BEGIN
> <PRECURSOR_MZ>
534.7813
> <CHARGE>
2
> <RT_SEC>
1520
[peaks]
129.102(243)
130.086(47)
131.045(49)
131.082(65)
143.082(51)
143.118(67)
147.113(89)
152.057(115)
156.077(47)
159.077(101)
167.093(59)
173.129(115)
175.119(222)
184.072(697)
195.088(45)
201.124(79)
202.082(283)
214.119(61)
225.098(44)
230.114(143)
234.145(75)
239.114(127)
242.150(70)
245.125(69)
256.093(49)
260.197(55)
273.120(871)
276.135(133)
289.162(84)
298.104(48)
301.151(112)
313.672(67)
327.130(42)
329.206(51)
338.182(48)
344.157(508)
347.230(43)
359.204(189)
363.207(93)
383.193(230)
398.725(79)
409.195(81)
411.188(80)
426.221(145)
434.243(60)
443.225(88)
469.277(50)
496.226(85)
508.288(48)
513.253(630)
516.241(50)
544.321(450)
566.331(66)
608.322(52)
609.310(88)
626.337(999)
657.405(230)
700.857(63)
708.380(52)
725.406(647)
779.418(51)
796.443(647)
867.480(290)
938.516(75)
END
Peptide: [Carbamyl]-SAAAVLSHNR - 0.99
Modified residues: carbamylation on the N-terminus; Calculated mass: 1067.5472 Da; Mass error: +0.8 ppm; Share of listed intensity explained: 70%; Cleavages seen: 9 of 9; Protein's organism: Homo sapiens; Neutral mass: 1067.548 Da; Stretches of unproven order: none
Assigned peaks: 131.05 (b_1) | 143.08 (AA internal) | 173.13 (LS-CO internal) | 175.12 (y_1) | 184.07 (b_2-H2O) | 201.12 (LS internal) | 202.08 (b_2) | 214.12 (AAA internal) | 225.10 (SH internal) | 242.15 (AAV internal) | 245.13 (a_3) | 273.12 (b_3) | 289.16 (y_2) | 313.67 (y_5(2+)) | 338.18 (LSH internal) | 344.16 (b_4) | 363.21 (y_6(2+)) | 398.73 (y_7(2+)) | 409.20 (y_3-NH3) | 426.22 (y_3) | 434.24 (y_8(2+)) | 443.23 (b_5) | 496.23 (y_4-NH3) | 513.25 (y_4) | 608.32 (y_5-H2O) | 609.31 (y_5-NH3) | 626.34 (y_5) | 708.38 (y_6-NH3) | 725.41 (y_6) | 779.42 (y_7-NH3) | 796.44 (y_7) | 867.48 (y_8) | 938.52 (y_9)

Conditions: Organism(s): Homo sapiens. Sample conditions: clinical group: histologically normal; time: adult; material: monocytes; extract: basic reversed-phase peptide fractionation; method: basic reversed-phase fractionation, LTQ Orbitrap Elite; fraction: 18. The peptide ions were fragmented by HCD.